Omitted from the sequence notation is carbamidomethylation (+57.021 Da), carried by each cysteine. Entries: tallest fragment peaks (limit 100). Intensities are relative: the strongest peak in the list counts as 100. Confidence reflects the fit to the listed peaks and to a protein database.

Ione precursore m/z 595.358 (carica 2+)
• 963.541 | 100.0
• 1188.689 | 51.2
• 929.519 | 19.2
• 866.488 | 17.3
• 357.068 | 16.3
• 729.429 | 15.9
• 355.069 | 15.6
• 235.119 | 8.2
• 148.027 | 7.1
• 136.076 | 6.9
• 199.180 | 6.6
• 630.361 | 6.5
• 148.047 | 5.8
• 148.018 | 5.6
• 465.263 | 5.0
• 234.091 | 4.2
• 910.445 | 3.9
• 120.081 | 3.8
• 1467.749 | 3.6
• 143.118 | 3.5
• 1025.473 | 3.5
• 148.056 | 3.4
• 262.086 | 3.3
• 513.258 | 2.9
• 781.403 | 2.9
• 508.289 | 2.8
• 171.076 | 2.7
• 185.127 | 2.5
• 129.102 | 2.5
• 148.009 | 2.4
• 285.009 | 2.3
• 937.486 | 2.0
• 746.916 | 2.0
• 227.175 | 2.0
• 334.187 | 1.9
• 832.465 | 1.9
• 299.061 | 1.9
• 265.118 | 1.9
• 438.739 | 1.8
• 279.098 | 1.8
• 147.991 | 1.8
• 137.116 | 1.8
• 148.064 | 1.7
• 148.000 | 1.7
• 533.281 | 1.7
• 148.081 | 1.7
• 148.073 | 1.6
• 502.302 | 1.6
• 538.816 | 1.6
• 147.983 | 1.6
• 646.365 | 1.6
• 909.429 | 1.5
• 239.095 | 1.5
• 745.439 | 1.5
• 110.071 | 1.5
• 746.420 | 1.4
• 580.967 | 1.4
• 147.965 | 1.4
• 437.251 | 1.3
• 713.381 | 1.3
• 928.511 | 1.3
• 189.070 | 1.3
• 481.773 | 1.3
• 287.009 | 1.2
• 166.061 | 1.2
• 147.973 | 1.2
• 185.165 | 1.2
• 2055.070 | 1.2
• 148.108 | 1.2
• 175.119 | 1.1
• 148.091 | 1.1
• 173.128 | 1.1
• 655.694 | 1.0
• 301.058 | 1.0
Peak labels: 185.127 is y1 +R(+10.01) | 502.302 is y4 +VFA | 630.361 is y5 +Q | 729.429 is y6 +V | 866.488 is y7 +H | 963.541 is y8 +P | 538.816 is y9(2+) +I | 227.175 is b2 +LI | 199.180 is a2 | 334.187 is PHV internal | 110.071 is H immonium | 120.081 is F immonium
Sequences that fit: {"LIPHVQVFAR(+10.01)": "almost certain, 99%"}
PTMs: a heavy SILAC label on R10
Calculated monoisotopic mass: 1188.7007 Da
Explained intensity: 40%
Backbone bonds with an ion: 7 of 9
Protein: Endoplasmic reticulum transmembrane helix translocase (ATP13A1, Q9HD20)

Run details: Organism(s): Homo sapiens. Sample details: strain: Jurkat T cells with heavy-labelled Raji B cells; material: PD-1-OST affinity-purified complexes from cell lysate; extract: Strep-Tactin affinity purification. Protein digestion was performed with trypsin. These spectra were measured on Orbitrap Fusion Lumos. Fragment peaks have been charge-reduced to 1+ wherever their charge could be determined.